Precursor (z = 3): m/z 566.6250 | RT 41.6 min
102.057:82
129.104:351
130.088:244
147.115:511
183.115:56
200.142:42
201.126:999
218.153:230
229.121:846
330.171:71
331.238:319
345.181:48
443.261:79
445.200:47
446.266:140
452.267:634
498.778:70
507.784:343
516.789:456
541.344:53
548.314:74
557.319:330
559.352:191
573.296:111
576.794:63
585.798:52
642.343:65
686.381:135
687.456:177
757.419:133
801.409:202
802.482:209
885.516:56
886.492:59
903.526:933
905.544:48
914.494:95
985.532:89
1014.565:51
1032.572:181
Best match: EGEVIEEGTHESLLR
ID confidence: about even, 60%
Not ruled out: WGMTRLYNMVRDR, less likely, 10%
Measured neutral mass: 1696.853 Da
Ion assignments, taking the likeliest candidate: a1 (102.057), y10-18^2 (576.794), y10^2 (585.798), y11^2 (642.343)

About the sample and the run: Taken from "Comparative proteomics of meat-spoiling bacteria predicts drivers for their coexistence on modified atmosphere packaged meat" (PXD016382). Conditions of this sample: material: bacterial cells; medium: meat simulation medium; time: exponential growth phase. The peptides come from proteins digested with trypsin. Data were collected with HCD fragmentation on Q Exactive HF-X.